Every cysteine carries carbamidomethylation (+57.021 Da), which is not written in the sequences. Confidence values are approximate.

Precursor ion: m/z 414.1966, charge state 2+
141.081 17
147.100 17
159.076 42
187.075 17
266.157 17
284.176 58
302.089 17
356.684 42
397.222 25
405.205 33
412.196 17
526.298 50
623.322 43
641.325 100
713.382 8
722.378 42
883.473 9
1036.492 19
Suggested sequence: DADEIHK
Confidence in the match: 50%
Not ruled out: DADELHK, probability 50%
Precursor neutral mass: 826.379 Da
What each peak is under the best match: 159.076 [a2], 187.075 [b2], 266.157 [y2-H2O], 284.176 [y2], 302.089 [b3], 356.684 [y6 2+], 405.205 [precursor-H2O 2+], 526.298 [y4], 623.322 [y5-H2O], 641.325 [y5]

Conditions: The proteins underwent trypsin digestion.